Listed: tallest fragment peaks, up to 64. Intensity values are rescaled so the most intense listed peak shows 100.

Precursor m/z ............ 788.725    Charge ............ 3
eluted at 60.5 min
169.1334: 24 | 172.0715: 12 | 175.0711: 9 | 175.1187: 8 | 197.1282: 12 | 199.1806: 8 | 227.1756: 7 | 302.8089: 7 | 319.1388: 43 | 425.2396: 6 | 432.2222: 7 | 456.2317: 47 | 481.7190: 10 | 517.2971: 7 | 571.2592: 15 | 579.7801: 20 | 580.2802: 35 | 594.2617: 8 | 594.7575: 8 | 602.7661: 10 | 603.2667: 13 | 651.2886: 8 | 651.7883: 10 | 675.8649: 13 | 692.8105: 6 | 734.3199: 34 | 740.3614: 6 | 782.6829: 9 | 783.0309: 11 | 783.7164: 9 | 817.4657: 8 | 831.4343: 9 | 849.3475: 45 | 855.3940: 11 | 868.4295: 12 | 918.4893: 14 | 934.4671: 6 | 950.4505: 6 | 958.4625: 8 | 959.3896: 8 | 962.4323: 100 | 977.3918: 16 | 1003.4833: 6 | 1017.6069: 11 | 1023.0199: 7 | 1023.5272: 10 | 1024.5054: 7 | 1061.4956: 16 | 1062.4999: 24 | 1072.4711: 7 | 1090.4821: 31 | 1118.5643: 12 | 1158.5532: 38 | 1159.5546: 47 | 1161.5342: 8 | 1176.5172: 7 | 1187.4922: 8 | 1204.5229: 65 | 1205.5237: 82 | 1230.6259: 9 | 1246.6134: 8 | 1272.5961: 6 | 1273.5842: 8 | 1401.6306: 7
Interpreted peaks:
- y5, 517.2971
- y9, 918.4893
- y12 +P(ox)SQ, 1246.6134
- y19++, 1023.5272
- b2 +NG, 172.0715
- b3 +F, 319.1388
- b4 +I, 432.2222
- b10, 1118.5643
- y18-NH3++, 958.4625
Call: NGFIQSLKDDP(ox)SQSTNVLGEAK 0.35
Precursor neutral mass: 2363.153 Da

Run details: The origin of the sample is Mus musculus. Recorded for this sample: strain: NRAS-mutated mouse melanoma cells; material: cultured melanoma cells; medium: HAM F-12 with 10% fetal bovine serum; extract: anti-ARAF immunoprecipitation, on-bead tryptic digest. The proteins had been digested by trypsin. Note that the data were acquired on Q Exactive HF-X with HCD fragmentation.